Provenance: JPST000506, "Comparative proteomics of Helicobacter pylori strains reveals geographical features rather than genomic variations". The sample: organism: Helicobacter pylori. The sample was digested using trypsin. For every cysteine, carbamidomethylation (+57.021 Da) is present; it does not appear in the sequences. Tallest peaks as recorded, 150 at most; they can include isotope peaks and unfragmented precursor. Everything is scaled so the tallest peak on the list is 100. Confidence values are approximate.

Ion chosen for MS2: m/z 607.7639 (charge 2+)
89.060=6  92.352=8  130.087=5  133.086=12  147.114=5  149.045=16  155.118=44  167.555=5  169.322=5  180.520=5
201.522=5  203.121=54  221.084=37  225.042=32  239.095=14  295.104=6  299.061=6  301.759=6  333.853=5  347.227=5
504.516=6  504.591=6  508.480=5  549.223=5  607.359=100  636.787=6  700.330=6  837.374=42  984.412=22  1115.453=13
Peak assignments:
130.087,y(1)-NH3
147.114,y(1)
203.121,a(2)
347.227,y(3)
549.223,y(9)-H2O(2+)
837.374,y(7)
984.412,y(8)
1115.453,y(9)
Interpretation: VMM[Oxidation]TNCDSIK 0.99
Modifications: oxidation on M3
Chemical formula: C47H83N13O18S3
Calculated monoisotopic mass: 1213.5141 Da